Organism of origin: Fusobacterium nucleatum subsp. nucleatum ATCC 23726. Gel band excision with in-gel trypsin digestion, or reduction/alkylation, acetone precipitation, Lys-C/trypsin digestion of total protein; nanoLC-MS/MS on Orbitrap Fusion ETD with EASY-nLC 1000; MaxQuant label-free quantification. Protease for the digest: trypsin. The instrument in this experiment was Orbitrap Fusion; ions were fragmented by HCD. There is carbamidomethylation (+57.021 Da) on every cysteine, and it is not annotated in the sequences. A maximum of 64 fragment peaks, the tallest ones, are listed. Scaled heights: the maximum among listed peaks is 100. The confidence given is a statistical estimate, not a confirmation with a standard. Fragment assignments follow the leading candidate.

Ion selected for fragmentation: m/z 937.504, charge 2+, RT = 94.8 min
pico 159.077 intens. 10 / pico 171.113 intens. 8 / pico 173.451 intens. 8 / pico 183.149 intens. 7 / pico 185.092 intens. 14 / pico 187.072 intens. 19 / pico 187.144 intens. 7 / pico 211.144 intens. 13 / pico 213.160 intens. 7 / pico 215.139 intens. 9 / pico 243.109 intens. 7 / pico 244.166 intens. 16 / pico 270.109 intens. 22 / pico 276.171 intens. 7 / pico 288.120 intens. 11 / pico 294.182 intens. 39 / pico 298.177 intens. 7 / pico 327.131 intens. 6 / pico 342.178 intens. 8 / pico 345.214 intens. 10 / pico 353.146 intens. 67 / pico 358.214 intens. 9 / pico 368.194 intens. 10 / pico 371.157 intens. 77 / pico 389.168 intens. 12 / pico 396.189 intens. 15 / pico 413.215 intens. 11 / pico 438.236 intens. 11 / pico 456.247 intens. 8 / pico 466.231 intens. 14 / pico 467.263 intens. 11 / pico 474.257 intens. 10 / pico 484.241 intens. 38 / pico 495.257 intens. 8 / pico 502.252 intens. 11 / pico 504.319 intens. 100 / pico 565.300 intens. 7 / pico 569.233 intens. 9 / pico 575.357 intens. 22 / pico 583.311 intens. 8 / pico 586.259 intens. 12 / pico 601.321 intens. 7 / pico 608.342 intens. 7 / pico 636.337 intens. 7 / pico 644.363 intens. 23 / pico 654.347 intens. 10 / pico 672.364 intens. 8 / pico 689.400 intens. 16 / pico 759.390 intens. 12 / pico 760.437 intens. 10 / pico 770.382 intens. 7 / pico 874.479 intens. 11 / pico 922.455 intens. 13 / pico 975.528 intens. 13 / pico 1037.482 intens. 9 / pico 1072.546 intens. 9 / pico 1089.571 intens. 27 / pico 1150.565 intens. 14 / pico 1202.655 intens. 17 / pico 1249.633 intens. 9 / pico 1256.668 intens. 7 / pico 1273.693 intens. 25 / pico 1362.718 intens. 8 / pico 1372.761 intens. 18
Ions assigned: a2 = 159.077, int(VA) = 171.113, int(PI-CO) = 183.149, b2 = 187.072, int(TI-CO) = 187.144, int(PI) = 211.144, int(IV) = 213.160, int(TI) = 215.139, b3-H2O = 270.109, y2-H2O = 276.171, b3 = 288.120, y2 = 294.182, int(PIF) = 358.214, b4-H2O = 371.157, b4 = 389.168, a5 = 474.257, b5-H2O = 484.241, b5 = 502.252, y4 = 504.319, y5 = 575.357, b6-H2O = 583.311, b6 = 601.321, a7 = 644.363, b7-H2O = 654.347, b7 = 672.364, y6 = 689.400, y7 = 760.437, y8 = 874.479, y9 = 975.528, y10-NH3 = 1072.546, y10 = 1089.571, y11 = 1202.655, y12-NH3 = 1256.668, y12 = 1273.693, y13 = 1372.761
Interpretation: DATTIVAINTNANAPIFK
Match probability: 0.99
Formula: C83H136N22O27
Cleavages seen: 14 of 17
Protein match: Rubredoxin (bcd, D5RDA0)
Residues: 520-537
Precursor neutral mass: 1872.993 Da
Order not fixed by the main ion series: D1-A2, P15-I16, F17-K18